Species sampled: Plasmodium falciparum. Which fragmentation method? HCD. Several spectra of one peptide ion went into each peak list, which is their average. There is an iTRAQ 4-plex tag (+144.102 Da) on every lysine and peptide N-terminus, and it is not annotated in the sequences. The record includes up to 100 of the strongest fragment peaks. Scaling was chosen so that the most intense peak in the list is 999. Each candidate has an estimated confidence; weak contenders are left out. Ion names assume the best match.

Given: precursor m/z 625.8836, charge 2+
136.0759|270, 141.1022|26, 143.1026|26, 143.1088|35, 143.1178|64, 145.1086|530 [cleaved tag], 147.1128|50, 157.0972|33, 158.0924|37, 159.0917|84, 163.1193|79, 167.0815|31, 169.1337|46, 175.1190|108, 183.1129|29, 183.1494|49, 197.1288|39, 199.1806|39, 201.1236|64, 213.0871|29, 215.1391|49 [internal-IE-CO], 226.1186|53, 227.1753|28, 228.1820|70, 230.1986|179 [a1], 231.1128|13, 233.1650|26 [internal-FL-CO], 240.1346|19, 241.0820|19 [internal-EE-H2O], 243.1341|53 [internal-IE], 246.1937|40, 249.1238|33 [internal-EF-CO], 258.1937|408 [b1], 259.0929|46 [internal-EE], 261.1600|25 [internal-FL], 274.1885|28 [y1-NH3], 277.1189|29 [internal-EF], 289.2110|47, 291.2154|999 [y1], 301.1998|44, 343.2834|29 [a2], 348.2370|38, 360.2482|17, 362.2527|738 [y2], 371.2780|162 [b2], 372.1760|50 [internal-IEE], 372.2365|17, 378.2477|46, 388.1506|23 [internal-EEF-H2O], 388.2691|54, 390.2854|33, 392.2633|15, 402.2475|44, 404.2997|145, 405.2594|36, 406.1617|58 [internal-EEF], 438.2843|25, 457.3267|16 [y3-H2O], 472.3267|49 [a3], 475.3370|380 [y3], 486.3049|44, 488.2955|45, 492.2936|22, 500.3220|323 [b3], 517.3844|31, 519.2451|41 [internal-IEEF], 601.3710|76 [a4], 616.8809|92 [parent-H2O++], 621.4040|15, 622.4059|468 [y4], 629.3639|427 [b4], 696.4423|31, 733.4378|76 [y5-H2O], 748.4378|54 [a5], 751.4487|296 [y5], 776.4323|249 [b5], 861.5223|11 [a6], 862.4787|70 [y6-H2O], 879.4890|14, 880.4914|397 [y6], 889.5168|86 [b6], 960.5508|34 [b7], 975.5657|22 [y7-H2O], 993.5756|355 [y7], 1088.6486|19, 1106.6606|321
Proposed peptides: {"LIEEFLAK": "99%"}
PTMs: only the fixed ones; Elemental formula: C54[13C]6H99N11[15N]2O15; Monoisotopic mass: 1249.7526 Da; Share of listed intensity explained: 74%; Backbone bonds with an ion: 7 of 7; Order taken from the database: none